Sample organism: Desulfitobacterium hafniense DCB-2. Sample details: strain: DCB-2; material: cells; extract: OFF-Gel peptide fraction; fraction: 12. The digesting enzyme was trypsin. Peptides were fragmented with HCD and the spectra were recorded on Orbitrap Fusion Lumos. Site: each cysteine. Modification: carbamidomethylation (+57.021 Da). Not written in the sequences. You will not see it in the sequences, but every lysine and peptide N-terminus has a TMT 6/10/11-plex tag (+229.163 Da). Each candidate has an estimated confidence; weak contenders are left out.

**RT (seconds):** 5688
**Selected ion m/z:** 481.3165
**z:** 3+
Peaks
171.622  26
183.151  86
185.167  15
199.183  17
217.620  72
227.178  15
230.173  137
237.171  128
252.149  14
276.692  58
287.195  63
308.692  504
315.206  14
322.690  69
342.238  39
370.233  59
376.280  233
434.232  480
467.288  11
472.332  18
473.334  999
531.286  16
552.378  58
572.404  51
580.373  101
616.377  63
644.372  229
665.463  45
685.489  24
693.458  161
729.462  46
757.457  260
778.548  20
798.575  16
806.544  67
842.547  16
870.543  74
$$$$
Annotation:
ion	m/z
y1 +K	376.280
y2 +P	473.334
y2 2+	237.171
y3 +V	572.404
y4 +L	685.489
y5 +L	798.575
b1 +G	287.195
b2 +M[Oxidation]	434.232
b3 +P	531.286
b4 +I	644.372
b5 +L	757.457
b6 +L	870.543
b2-CH4SO	370.233
b3-CH4SO	467.288
b4-CH4SO	580.373
b5-CH4SO	693.458
b6-CH4SO	806.544
a4	616.377
a5	729.462
a6	842.547
int. IL-CO	199.183
int. IL	227.178
whole tag	230.173
Candidate: GM[Oxidation]PILLVPK
Chance of being right: 99%
Precursor error: +9.2 ppm
Intensity explained: 76%
Bond coverage: 8 of 8